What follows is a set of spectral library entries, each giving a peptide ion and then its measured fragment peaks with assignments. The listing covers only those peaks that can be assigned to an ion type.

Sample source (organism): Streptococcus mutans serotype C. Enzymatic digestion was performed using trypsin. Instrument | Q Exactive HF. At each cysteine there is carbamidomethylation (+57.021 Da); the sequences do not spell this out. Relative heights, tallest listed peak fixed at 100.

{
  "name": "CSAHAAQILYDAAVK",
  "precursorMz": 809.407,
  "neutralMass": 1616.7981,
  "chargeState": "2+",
  "productMz": [129.102,130.086,136.076,147.113,246.181,370.246,388.255,392.184,456.163,527.206,726.296,839.383,1162.637],
  "rel_int": [84,20,100,67,21,73,15,14,17,25,19,59,26],
  "label": ["y1-H2O","y1-NH3","immonium Y","y1","y2","y4-H2O","y4","int LYD","b4","b5","b7","b8","y11"]
}
Reliability: very high

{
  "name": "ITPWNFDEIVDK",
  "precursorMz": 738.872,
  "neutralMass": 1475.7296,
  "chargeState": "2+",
  "productMz": [102.055,120.081,129.102,130.086,147.113,159.091,187.144,215.139,262.140,358.163,361.207,392.143,398.181,474.293,506.188,545.253,603.334,631.805,660.278,718.357,729.867,759.389,789.318,865.429,874.408,962.446,979.474,1165.550,1262.595],
  "rel_int": [13,65,56,15,25,61,39,30,47,6,36,5,30,21,20,7,27,43,22,35,6,13,19,44,14,12,100,54,34],
  "label": ["immonium E","immonium F","y1-H2O","y1-NH3","y1","immonium W","a2","b2","y2","int DEI","y3","int FDE","int PWN","y4","int NFDE","int PWNF","y5","y10 2+","int PWNFD","y6","parent-H2O 2+","b6","int PWNFDE","y7","b7","y8-NH3","y8","y9","y10"]
}
Reliability: very high

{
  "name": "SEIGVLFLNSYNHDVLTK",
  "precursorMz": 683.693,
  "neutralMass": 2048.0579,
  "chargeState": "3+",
  "productMz": [147.112,189.087,217.082,230.149,248.160,270.181,361.244,369.177,387.188,417.249,460.313,575.339,595.795,652.336,712.396,717.351,725.870,782.411,809.407,826.443,989.514,1076.537,1173.547,1190.581,1286.631,1303.672,1433.716,1450.724],
  "rel_int": [22,78,100,3,26,47,16,6,12,10,11,11,9,14,9,4,18,13,5,14,16,34,13,49,9,35,4,18],
  "label": ["y1","a2","b2","y2-H2O","y2","int IGV","y3","b4-H2O","b4","int GVLF","y4","y5","y10 2+","y11 2+","y6","y12-NH3 2+","y12 2+","y13 2+","y7-NH3","y7","y8","y9","y10-NH3","y10","y11-NH3","y11","y12-NH3","y12"]
}
Reliability: very high